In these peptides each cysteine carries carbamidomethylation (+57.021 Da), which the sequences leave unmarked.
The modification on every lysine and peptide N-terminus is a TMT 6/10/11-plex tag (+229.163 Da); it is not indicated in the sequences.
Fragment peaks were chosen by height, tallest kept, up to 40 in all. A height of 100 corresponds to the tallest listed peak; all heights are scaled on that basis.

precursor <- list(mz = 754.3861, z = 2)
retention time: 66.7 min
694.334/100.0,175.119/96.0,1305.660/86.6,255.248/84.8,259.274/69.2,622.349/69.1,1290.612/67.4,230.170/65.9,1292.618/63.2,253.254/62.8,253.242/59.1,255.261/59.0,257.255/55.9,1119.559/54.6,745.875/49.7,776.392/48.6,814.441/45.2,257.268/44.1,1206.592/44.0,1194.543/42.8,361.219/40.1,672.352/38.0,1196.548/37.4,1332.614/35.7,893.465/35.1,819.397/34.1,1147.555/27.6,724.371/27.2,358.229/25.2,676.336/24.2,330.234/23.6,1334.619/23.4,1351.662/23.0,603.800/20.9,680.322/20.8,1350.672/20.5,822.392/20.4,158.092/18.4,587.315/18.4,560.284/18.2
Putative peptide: QQADQVPESVR and a sodium ion in place of a proton (+21.982 Da), position not fixed by the fragments, 90%
Protein match: Vitellogenin (MGAL_10B083961, A0A8B6F3S5)
Neutral mass: 1506.758 Da
Labelled peaks:
  175.119 y1
  361.219 y3
  587.315 y5
  814.441 y7
  358.229 b1
  694.334 b4
  822.392 b5
  1147.555 b8
  158.092 y1-NH3
  330.234 a1
  1119.559 a8
  745.875 precursor-NH3++
  230.170 cleaved tag

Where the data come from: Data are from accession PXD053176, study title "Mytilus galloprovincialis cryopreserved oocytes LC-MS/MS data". The sample under study is from Mytilus galloprovincialis. Experimental condition: material: oocytes; multiplexed conditions: seawater control, DMSO 1.5 M, ethylene glycol 1.5 M, each cryoprotectant with flash freezing or monitored slow freezing; fraction: 1. Digested with trypsin. Instrument = LTQ Orbitrap Elite.